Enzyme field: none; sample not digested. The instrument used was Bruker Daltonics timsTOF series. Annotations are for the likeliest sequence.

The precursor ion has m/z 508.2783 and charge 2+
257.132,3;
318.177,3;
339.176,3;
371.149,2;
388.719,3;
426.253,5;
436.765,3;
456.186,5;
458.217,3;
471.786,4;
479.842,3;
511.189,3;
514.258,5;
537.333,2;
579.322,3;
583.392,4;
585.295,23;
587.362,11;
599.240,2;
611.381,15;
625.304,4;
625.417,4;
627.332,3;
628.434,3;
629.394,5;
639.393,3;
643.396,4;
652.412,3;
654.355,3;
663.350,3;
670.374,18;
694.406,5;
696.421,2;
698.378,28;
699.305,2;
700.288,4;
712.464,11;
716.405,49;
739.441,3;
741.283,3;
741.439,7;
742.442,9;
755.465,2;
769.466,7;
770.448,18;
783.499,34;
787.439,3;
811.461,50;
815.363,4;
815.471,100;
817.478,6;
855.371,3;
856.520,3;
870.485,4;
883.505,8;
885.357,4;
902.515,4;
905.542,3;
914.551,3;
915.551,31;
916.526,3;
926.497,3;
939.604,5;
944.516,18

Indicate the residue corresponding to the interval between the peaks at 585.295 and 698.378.
With a residue mass of 113.084, leucine or isoleucine (L/I) matches the gap of 113.083.

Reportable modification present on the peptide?
None.

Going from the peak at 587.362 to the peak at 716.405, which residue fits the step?
Spacing 129.043 -> glutamate (E), residue mass 129.043.

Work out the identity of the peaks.
318.177 y2 +LW | 587.362 y4 +RL | 716.405 y5 +E | 815.471 y6 +V | 944.516 y7 +E | 585.295 b5 | 698.378 b6 +L | 811.461 b7 +L | 926.497 y7-H2O | 670.374 a6 | 514.258 int EVER

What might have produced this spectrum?
AEVERLLW
Reliability: 99%
Could also be: none in contention

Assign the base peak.
The signal at m/z 815.471 is annotated y6: the last 6 residues (VERLLW), charge 1+.